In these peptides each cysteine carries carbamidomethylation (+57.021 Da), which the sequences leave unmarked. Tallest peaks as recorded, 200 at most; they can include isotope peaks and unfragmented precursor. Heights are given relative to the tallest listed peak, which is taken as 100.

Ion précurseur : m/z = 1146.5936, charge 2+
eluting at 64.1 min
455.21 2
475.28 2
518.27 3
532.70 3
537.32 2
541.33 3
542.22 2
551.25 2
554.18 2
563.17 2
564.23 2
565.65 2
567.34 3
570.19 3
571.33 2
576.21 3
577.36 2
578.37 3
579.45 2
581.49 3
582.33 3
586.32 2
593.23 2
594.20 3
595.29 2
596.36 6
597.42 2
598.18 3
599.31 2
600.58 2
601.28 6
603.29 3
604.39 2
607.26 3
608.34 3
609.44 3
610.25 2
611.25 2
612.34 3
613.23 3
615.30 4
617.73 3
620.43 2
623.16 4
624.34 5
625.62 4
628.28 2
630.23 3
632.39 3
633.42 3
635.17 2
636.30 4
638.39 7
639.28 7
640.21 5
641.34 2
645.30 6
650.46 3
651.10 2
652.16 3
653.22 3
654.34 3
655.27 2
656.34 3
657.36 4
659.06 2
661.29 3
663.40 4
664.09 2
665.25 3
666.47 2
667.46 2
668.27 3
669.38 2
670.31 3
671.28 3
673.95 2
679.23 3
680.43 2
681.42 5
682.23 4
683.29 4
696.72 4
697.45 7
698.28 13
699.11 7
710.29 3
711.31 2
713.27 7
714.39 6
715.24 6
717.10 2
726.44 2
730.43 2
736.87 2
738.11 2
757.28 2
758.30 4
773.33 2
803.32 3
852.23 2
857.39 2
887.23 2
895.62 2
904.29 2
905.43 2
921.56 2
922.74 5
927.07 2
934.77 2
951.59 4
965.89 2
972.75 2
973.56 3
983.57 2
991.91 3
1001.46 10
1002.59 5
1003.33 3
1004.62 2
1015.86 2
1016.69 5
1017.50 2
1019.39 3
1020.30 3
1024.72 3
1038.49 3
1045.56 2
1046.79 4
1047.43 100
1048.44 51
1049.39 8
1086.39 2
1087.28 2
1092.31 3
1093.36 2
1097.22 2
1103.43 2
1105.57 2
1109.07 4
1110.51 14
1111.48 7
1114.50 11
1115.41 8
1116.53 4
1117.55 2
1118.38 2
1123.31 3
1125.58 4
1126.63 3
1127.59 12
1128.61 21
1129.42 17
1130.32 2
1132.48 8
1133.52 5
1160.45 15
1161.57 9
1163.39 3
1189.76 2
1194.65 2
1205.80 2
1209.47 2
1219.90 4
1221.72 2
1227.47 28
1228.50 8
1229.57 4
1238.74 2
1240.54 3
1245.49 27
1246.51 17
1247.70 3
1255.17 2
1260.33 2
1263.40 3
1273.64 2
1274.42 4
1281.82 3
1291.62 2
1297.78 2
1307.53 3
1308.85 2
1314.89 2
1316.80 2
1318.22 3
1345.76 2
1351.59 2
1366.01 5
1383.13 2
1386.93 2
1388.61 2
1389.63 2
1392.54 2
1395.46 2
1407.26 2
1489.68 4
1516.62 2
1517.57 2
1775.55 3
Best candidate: SIFWELQDIIPFGNNPVFR
Est. probability: 0.90
Next best: none found
Chemical formula: C110H158N26O28
Calculated mass: 2291.1739 Da
Error: -0.5 ppm
Matched intensity: 36%
Bond coverage: 8 of 18
Protein match: Delta(24)-sterol reductase (DHCR24, A0A9L0SHN5)
Residues: 334-352
Taxon: Equus caballus
Order not shown by the fragments: S1-L6, P11-F12, G13-N14, P16-R19
Peak annotations: 518.27 [y_4]; 632.39 [y_5]; 635.17 [a_5]; 645.30 [b_5-H2O]; 758.30 [b_6-H2O]; 803.32 [y_7]; 887.23 [b_7-NH3]; 904.29 [b_7]; 1001.46 [b_8-H2O]; 1002.59 [b_8-H2O isotope]; 1019.39 [b_8]; 1047.43 [y_9]; 1048.44 [y_9 isotope]; 1114.50 [b_9-H2O]; 1132.48 [b_9]; 1133.52 [b_9 isotope]; 1160.45 [y_10]; 1161.57 [y_10 isotope]; 1227.47 [b_10-H2O]; 1245.49 [b_10]; 1246.51 [b_10 isotope]; 1273.64 [y_11]; 1388.61 [y_12]; 1389.63 [y_12 isotope]; 1489.68 [b_12]; 1516.62 [y_13]; 1517.57 [y_13 isotope]

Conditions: Source species: Equus caballus. Digestion enzyme: trypsin. MS used: Orbitrap Fusion. The fragment scans are low resolution (about ±0.5 m/z).